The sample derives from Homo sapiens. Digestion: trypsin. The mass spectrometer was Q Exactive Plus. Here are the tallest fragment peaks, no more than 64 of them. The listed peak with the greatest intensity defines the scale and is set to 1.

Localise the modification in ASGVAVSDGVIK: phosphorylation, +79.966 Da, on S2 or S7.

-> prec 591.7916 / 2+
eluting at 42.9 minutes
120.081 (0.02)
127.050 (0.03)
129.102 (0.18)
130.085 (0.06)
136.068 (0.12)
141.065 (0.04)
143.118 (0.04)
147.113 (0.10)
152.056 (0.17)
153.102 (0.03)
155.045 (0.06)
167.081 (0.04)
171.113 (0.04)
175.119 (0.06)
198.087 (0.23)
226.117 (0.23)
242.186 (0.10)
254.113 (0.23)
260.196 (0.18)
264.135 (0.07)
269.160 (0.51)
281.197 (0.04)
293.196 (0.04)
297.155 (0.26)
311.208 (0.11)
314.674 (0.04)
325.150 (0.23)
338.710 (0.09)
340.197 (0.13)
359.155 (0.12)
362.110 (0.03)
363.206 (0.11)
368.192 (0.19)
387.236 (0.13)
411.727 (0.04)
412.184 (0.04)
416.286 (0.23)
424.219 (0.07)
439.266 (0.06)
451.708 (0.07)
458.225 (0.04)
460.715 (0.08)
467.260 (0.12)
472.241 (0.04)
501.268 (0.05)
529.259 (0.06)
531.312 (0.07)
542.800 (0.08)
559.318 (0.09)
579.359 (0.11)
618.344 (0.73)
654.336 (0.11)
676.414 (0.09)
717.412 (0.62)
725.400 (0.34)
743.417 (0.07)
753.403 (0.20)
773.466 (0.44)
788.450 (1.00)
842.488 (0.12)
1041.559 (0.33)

Site assignment: S2 (AS[+79.9663]GVAVSDGVIK). The ions y6 at 618.344, y7 at 717.412 and y8 at 788.450 fit S2 and not S7.

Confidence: firm
Interpreted peaks: 147.113 = y1; 260.196 = y2; 416.286 = y4; 531.312 = y5; 618.344 = y6; 717.412 = y7; 788.450 = y8; 129.102 = y1-H2O; 130.085 = y1-NH3; 242.186 = y2-H2O; 141.065 = b2-H3PO4; 198.087 = b3-H3PO4; 297.155 = b4-H3PO4; 368.192 = b5-H3PO4; 467.260 = b6-H3PO4; 542.800 = precursor-H3PO4++; 143.118 = VA-CO internal; 171.113 = VA internal; 359.155 = VSDG internal